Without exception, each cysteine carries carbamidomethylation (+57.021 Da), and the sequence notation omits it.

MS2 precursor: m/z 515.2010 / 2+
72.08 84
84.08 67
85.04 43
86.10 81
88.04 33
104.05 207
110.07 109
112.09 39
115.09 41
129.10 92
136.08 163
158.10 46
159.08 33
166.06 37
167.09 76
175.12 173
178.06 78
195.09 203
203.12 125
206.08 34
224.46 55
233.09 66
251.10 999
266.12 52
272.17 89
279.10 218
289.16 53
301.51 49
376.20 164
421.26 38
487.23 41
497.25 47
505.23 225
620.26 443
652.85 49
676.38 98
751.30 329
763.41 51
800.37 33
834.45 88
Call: DYMDESGGR - near certain
PTMs: none; Formula: C40H60N12O18S; Monoisotopic mass: 1028.3869 Da; Bonds covered: 6 of 8; Protein match: GuaB3 family IMP dehydrogenase-related protein (OGH68_21810, A0ABY6ID05); Residues the ladder does not order: D1-Y2
Identified fragments: 175.12 (y1); 289.16 (y3); 376.20 (y4); 505.23 (y5); 620.26 (y6); 751.30 (y7); 279.10 (b2); 487.23 (y5-H2O); 88.04 (a1); 251.10 (a2); 104.05 (imm M); 112.09 (imm R-NH3); 136.08 (imm Y)

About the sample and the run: Species: Streptomyces peucetius subsp. caesius. The proteins were cleaved with trypsin. For these measurements the instrument was Q Exactive HF and fragmentation was done by HCD.